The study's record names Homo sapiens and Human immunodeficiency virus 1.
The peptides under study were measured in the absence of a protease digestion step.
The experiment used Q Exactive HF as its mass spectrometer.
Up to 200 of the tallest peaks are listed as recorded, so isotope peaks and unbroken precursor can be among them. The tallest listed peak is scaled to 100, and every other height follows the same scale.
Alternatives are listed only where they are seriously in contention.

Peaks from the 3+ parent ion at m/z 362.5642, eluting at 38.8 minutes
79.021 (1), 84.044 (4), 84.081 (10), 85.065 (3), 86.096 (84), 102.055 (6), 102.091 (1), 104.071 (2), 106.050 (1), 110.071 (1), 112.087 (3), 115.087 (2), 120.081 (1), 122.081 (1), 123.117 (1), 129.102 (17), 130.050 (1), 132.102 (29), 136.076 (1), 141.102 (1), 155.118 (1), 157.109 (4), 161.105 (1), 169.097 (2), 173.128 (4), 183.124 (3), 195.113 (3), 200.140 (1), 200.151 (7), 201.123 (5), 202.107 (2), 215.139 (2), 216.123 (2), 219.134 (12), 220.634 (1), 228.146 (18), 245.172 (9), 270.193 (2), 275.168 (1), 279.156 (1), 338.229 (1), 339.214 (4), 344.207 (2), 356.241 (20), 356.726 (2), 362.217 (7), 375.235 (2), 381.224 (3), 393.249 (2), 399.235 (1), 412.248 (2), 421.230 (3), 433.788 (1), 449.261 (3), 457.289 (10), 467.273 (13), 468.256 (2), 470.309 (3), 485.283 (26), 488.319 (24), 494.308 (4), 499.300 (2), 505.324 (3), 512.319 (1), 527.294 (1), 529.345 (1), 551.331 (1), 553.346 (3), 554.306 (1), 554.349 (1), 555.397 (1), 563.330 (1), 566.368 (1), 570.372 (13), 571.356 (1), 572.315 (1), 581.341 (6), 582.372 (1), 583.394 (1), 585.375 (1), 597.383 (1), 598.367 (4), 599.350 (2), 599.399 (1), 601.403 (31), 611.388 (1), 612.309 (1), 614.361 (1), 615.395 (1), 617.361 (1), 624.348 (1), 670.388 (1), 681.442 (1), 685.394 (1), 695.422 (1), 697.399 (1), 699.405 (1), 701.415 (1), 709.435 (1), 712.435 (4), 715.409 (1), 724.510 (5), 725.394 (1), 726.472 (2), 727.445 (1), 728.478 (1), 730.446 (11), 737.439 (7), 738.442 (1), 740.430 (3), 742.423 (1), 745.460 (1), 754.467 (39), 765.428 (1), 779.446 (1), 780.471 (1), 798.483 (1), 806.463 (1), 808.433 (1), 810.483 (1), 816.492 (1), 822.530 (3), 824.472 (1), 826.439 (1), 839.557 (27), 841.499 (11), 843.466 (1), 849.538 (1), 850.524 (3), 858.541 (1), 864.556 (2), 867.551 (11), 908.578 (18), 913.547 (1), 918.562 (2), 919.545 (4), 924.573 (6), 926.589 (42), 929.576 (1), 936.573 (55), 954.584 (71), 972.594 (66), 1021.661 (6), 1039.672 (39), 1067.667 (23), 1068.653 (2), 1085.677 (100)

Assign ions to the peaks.
ion	m/z
y1 +L	132.102
y2 +S	219.134
y4 +RL	488.319
y5 +I	601.403
y6 +E	730.446
y7 +K	858.541
y8 +A	929.576
b2 +RA	228.146
b3 +K	356.241
b4 +E	485.283
b5 +I	598.367
b6 +R	754.467
b7 +L	867.551
b8 +S	954.584
y2-H2O	201.123
y4-H2O	470.309
y5-H2O	583.394
y6-H2O	712.435
b3-H2O	338.229
b3-NH3	339.214
b4-H2O	467.273
b4-NH3	468.256
b5-NH3	581.341
b6-NH3	737.439
b7-H2O	849.538
b7-NH3	850.524
b8-H2O	936.573
a2	200.151
a4	457.289
a5	570.372
a6	726.472
a7	839.557
a8	926.589
precursor	1085.677
int AK	200.140
int IR	270.193
int EIR-H2O	381.224
int EIR	399.235
int EIRL	512.319
E-H2O immonium	84.044
K-NH3 immonium	84.081
L/I immonium	86.096
E immonium	102.055
R-NH3 immonium	112.087
b6-NH3 13C	738.442

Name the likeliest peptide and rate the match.
RAKEIRLSL
Posterior probability: 99%